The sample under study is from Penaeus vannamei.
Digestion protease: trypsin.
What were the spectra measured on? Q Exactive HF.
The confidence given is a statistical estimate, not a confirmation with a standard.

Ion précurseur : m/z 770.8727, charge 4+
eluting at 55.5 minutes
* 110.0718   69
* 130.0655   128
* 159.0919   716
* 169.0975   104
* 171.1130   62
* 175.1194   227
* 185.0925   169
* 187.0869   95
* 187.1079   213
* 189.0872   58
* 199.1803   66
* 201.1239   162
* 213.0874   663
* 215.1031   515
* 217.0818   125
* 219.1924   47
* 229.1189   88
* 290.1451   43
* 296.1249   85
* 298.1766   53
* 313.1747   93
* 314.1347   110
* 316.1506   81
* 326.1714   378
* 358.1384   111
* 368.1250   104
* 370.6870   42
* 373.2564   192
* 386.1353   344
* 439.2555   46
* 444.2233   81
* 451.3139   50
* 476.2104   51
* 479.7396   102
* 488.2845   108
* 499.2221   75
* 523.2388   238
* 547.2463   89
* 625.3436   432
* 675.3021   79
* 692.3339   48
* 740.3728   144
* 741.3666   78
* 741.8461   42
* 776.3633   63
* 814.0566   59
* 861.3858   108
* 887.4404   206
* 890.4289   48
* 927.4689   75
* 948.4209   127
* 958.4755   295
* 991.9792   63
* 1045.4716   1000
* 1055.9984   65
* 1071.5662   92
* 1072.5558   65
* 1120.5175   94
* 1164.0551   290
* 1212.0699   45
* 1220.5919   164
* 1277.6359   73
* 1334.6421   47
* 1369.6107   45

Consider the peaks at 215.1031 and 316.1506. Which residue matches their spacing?
The spacing of 101.0475 matches threonine (T), whose residue mass is 101.0477.

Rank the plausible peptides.
VDTPDILSEEEYREFWIAFDHDVVR
ID confidence: confident

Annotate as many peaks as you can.
* 159.0919 = imm W
* 213.0874 = int PD
* 215.1031 = b2
* 625.3436 = y5
* 326.1714 = int PDI
* 958.4755 = y8
* 175.1194 = y1
* 187.1079 = a2
* 887.4404 = y7
* 373.2564 = y3
* 185.0925 = int PD-CO
* 1220.5919 = y19²⁺
* 201.1239 = int LS
* 740.3728 = y6
* 217.0818 = int DT
* 314.1347 = int DTP
* 488.2845 = y4
* 479.7396 = y8²⁺
* 1120.5175 = y17²⁺
* 313.1747 = y5²⁺
* 1071.5662 = y9
* 229.1189 = int DI
* 296.1249 = int DTP-H2O
* 316.1506 = b3
* 444.2233 = y7²⁺
* 110.0718 = imm H
* 1055.9984 = y16²⁺
* 776.3633 = y18³⁺
* 814.0566 = y19³⁺
* 189.0872 = int DT-CO
* 1334.6421 = y21²⁺
* 439.2555 = int PDIL
* 1212.0699 = y19-NH3²⁺
* 370.6870 = y6²⁺

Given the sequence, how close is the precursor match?
With a calculated m/z of 770.8714, the error comes to +1.7 ppm.

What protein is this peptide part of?
Farnesoic acid O-methyltransferase (C7M84_015129, A0A3R7PCP7), residues 138 to 162 (not unique: other genes encoding it, 3).

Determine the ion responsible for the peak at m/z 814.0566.
m/z 814.0566 is due to y19³⁺, that is, the last 19 residues (LSEEEYREFWIAFDHDVVR), charge 3+.

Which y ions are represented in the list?
y1, y3, y4, y5, y6, y7, y8, y9, y16, y17, y18, y19 and y21.